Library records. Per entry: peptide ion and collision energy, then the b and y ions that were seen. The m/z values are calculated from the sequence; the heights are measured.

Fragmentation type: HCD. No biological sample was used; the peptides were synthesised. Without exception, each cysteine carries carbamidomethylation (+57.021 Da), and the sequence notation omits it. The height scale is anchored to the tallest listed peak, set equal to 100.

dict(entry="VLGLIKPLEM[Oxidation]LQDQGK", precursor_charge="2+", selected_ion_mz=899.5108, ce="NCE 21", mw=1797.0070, mzs=np.array([147.11,204.13,213.16,270.18,332.19,383.27,447.22,496.35,575.28,624.44,651.84,676.40,688.36,708.38,733.92,764.92,793.43,797.95,826.46,834.58,835.40,849.98,963.62,964.44,1174.58,1223.74,1302.67,1351.80,1415.76,1466.83,1594.89]), intensities=np.array([4.3,12.4,6.2,17.1,37.2,63.1,10.1,69.4,8.6,29.0,21.7,2.7,4.4,14.7,2.8,5.7,24.0,5.3,4.9,3.2,11.7,6.2,10.5,4.1,100.0,6.4,32.4,6.1,8.6,21.9,5.0]), annotation=["y1","y2","b2","b3","y3","b4","y4","b5","y5","b6","y11 2+","b12 2+","y6","y12 2+","b13 2+","y13 2+","y14 2+","b14 2+","b15 2+","b8","y7","y15 2+","b9","y8","y10","b11","y11","b12","y12","b13","b14"])

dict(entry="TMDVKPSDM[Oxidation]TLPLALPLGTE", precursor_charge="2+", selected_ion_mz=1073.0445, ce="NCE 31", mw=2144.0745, mzs=np.array([148.06,233.10,249.11,306.13,348.12,419.21,447.19,516.27,561.74,618.29,629.35,723.35,758.87,759.37,874.40,910.52,1122.48,1235.56,1516.74,1629.82]), intensities=np.array([4.9,2.0,2.7,5.4,8.8,6.4,6.8,100.0,2.1,1.4,12.6,1.5,1.3,2.7,3.9,10.1,1.9,13.7,4.8,8.4]), annotation=["y1","b2","y2","y3","b3","y4","b4","y5","b10 2+","b11 2+","y6","b13 2+","b14 2+","b7","b8","y9","b10","b11","b14","b15"])

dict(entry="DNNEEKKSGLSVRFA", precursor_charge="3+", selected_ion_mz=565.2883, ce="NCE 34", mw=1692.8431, mzs=np.array([230.08,237.12,290.17,344.12,346.71,393.22,473.16,482.78,492.29,546.83,579.32,611.35,675.87,692.41,732.89,749.43,789.92,836.46,858.40,964.56,1092.65]), intensities=np.array([29.4,2.5,3.9,5.1,4.1,11.4,2.4,15.3,20.0,17.7,100.0,14.9,16.3,18.0,37.6,39.9,2.4,59.7,1.9,17.0,3.5]), annotation=["b2","y2","y5 2+","b3","y6 2+","y3","b4","y9 2+","y4","y10 2+","y5","y11 2+","y12 2+","y6","y13 2+","y7","y14 2+","y8","b7","y9","y10"])

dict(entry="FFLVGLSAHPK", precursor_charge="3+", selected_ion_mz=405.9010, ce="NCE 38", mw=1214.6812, mzs=np.array([147.11,191.12,244.17,270.15,295.14,381.22,408.23,452.26,539.29,652.38,709.40,808.47]), intensities=np.array([24.1,4.7,100.0,5.9,65.7,42.6,7.6,10.9,63.4,13.0,67.7,23.6]), annotation=["y1","y3 2+","y2","y5 2+","b2","y3","b3","y4","y5","y6","y7","y8"])

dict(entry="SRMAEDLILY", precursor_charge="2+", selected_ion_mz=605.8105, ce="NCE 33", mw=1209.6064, mzs=np.array([182.08,244.14,295.17,345.65,375.18,402.19,408.25,446.22,458.73,575.26,690.29,803.37,916.46,1029.54]), intensities=np.array([28.3,0.9,36.5,3.0,0.4,5.5,0.3,1.1,1.1,4.2,52.7,97.4,100.0,16.1]), annotation=["y1","b2","y2","b6 2+","b3","b7 2+","y3","b4","b8 2+","b5","b6","b7","b8","b9"])

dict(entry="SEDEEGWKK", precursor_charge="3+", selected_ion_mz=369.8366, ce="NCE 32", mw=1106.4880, mzs=np.array([147.11,217.08,259.66,275.21,332.11,446.21,461.29,518.31,647.35,776.39]), intensities=np.array([72.6,100.0,7.1,50.7,4.9,17.3,10.3,42.0,33.1,8.6]), annotation=["y1","b2","y4 2+","y2","b3","y7 2+","y3","y4","y5","y6"])

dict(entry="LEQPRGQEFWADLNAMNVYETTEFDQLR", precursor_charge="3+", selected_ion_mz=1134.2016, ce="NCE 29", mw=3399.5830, mzs=np.array([175.12,243.13,288.20,371.19,416.26,531.29,624.35,636.31,671.83,678.36,729.34,757.86,785.89,807.40,809.43,842.91,878.43,908.45,938.47,943.95,972.46,1000.97,1009.49,1050.50,1085.54,1138.54,1158.53,1196.55,1271.62,1301.60,1342.65,1400.67,1457.68,1514.71,1515.71,1570.76,1645.75,1684.81,1716.79,1755.84,1830.83]), intensities=np.array([8.0,3.7,4.0,7.2,19.3,12.2,2.1,6.0,7.2,20.7,22.2,1.9,7.8,17.4,3.1,12.0,47.4,20.8,11.9,5.6,3.4,5.5,41.4,21.0,19.7,39.8,2.4,2.4,14.2,100.0,13.4,18.5,18.6,28.7,24.4,8.9,12.3,4.2,4.9,3.4,4.2]), annotation=["y1","b2","y2","b3","y3","y4","b5","b10 2+","b11 2+","y5","b12 2+","y12 2+","b13 2+","y6","b7","b14 2+","b15 2+","y7","b8","b16 2+","y16 2+","b17 2+","y8","b18 2+","b9","y9","y19 2+","b20 2+","b10","y10","b11","y11","b12","y12","y25 2+","b13","y13","b14","y14","b15","y15"])

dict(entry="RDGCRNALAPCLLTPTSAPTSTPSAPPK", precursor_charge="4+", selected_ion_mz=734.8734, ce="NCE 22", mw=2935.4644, mzs=np.array([171.11,298.67,341.22,424.53,462.22,491.76,499.92,507.75,527.28,533.60,596.34,599.63,636.29,652.32,669.85,692.83,697.39,718.36,720.37,749.37,784.42,799.90,885.47,898.44,898.95,942.46,943.45,977.98,982.52,1053.56,1140.59,1171.07,1338.69]), intensities=np.array([4.0,2.1,14.3,1.7,3.7,64.5,7.0,2.5,8.2,36.3,10.2,2.4,5.4,5.6,27.6,16.7,3.9,2.6,9.5,33.2,8.9,100.0,5.7,2.7,7.9,7.0,4.1,46.4,67.9,3.0,3.3,2.5,7.1]), annotation=["y3 2+","y6 2+","y3","b11 3+","b12 3+","y10 2+","b13 3+","b9 2+","y11 2+","b14 3+","y6","b16 3+","b11 2+","b18 3+","y14 2+","b12 2+","y7","b20 3+","y15 2+","b13 2+","y8","b14 2+","y9","b26 3+","b16 2+","b17 2+","b8","b18 2+","y10","y11","y12","b22 2+","y14"])

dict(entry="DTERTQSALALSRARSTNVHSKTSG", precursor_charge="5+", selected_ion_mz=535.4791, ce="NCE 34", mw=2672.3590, mzs=np.array([163.07,217.08,251.62,264.12,302.14,308.66,366.17,392.21,409.69,479.25,496.59,500.93,502.23,534.29,557.97,595.66,603.27,616.30,619.34,648.35,653.67,686.69,731.33]), intensities=np.array([75.7,82.8,6.5,28.3,11.8,24.9,13.0,20.7,10.6,52.3,13.9,6.2,12.1,26.5,48.6,78.0,22.0,32.7,61.9,100.0,31.8,15.5,19.0]), annotation=["y2","b2","b4 2+","y3","b5 2+","y6 2+","b6 2+","y4","b7 2+","y5","y14 3+","b14 3+","b4","y15 3+","y16 3+","y17 3+","b5","y6","y18 3+","y19 3+","b18 3+","b19 3+","b6"])

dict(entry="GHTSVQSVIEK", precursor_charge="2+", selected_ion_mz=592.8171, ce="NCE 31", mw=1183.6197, mzs=np.array([147.11,195.09,276.16,296.14,383.17,389.24,398.70,455.24,482.24,488.31,519.76,564.31,610.29,703.40,796.39,802.47,889.50,909.48,990.55,1038.52]), intensities=np.array([26.3,100.0,16.9,31.8,2.4,16.3,4.0,3.7,6.7,3.1,3.3,12.2,7.2,12.0,8.8,8.8,35.3,9.1,65.2,6.8]), annotation=["y1","b2","y2","b3","b4","y3","b8 2+","b9 2+","b5","y4","b10 2+","y10 2+","b6","y6","b8","y7","y8","b9","y9","b10"])

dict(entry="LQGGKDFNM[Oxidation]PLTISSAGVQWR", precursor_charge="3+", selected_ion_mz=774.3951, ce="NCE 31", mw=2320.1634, mzs=np.array([175.12,242.15,300.16,430.72,489.26,504.23,588.33,645.35,659.83,716.38,803.40,803.42,860.43,890.45,1003.53,1007.46,1040.52,1104.58,1314.72]), intensities=np.array([25.2,58.4,6.2,5.6,10.5,31.6,7.8,49.0,9.5,39.8,52.9,52.9,18.3,100.0,85.0,43.7,22.5,83.7,21.8]), annotation=["y1","b2","b6 2+","b8 2+","y3","b9 2+","y4","y5","b12 2+","y6","b15 2+","y7","b8","y8","y9","b9","y19 2+","y10","y12"])